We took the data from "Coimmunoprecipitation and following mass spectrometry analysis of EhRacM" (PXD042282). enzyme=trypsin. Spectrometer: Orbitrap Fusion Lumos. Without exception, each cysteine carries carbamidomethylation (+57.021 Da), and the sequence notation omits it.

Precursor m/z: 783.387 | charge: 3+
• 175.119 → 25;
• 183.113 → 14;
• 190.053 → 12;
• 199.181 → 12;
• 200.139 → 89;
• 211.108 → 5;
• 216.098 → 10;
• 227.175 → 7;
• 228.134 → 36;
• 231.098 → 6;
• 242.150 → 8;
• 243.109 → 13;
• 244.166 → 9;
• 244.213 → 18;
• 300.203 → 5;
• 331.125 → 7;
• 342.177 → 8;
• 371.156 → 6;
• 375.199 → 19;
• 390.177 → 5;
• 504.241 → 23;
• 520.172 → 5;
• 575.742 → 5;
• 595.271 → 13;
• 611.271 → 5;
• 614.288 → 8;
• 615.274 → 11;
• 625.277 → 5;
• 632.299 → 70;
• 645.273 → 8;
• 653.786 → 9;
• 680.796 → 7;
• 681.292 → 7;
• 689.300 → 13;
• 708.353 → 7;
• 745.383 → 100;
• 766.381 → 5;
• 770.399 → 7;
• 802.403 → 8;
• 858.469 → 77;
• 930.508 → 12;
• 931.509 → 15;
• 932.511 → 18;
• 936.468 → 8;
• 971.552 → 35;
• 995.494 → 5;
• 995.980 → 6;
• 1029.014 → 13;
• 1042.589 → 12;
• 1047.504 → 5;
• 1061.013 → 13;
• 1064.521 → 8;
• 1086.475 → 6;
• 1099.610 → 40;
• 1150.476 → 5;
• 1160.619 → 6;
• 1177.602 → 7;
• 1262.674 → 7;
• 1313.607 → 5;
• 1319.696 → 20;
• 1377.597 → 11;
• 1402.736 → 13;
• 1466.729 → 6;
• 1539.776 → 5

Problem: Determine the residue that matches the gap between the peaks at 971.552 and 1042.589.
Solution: The observed gap, 71.037, agrees with the residue mass of alanine (A), 71.037.

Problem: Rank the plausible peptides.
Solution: NLNQFQHM[Oxidation]GYGALLIQEAER
Confidence: 99%

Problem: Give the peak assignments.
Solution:
y6: 745.383
a2: 200.139
y7: 858.469
y5: 632.299
y10: 1099.610
b2: 228.134
y8: 971.552
y1: 175.119
y4: 504.241
y12: 1319.696
y3: 375.199
int. NQ: 243.109
y13-CH4SO: 1402.736
y18-CH4SO++: 1029.014
b12++: 689.300
y18++: 1061.013
y9: 1042.589
int. LL-CO: 199.181
y5-NH3: 615.274
b12: 1377.597
b11++: 653.786
int. IQ: 242.150
y5-H2O: 614.288
b3: 342.177
b11-NH3++: 645.273
int. LL: 227.175
b12-NH3++ iso1: 681.292
y11: 1262.674
b12-NH3++: 680.796
y13: 1466.729
b9: 1086.475
b2-NH3: 211.108
b14-CH4SO: 1539.776
int. NQF: 390.177
b10++: 625.277
b12-CH4SO: 1313.607